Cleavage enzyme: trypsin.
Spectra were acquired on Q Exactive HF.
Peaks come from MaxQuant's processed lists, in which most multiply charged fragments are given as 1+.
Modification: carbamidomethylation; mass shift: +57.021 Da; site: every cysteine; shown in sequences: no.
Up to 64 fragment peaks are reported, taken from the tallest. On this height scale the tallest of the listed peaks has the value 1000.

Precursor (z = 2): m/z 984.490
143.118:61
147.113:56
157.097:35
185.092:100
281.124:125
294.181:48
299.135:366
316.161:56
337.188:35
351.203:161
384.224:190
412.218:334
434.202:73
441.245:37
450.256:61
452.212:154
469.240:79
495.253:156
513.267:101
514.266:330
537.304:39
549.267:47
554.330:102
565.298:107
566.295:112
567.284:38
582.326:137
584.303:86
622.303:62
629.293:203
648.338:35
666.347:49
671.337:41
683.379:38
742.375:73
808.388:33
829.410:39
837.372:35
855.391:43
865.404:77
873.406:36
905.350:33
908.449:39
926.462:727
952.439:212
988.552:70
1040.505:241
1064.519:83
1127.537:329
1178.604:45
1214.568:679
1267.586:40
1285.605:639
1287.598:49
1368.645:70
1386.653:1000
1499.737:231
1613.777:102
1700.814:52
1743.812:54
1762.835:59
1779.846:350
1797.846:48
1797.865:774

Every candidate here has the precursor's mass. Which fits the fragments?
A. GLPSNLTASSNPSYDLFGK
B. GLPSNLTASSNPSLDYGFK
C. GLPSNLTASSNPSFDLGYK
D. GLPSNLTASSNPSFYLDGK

B fits best. Looking at matched b and y ions, we get 17 for A, 20 for B, 16 for C and 16 for D.

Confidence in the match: firm, 99%
Annotated peaks:
mz,ion
1386.653,y13
1797.865,y17
926.462,y8
1214.568,y11
1285.605,y12
299.135,int PSN
1779.846,y17-H2O
412.218,int LPSN
514.266,y4
1127.537,y10
1040.505,y9
1499.737,y14
629.293,y5
351.203,y3
452.212,b5-NH3
582.326,b6
281.124,int PSN-H2O
565.298,b6-NH3
1613.777,y15
554.330,a6
513.267,int PSNLT
185.092,int PS
584.303,int PSNLTA
469.240,b5
742.375,y6
1368.645,y13-H2O
143.118,a2
147.113,y1
1700.814,y16
666.347,b7-NH3
294.181,y2
1267.586,y12-H2O
908.449,y8-H2O
829.410,y7
683.379,b7
441.245,a5
157.097,int PS-CO
337.188,b4-H2O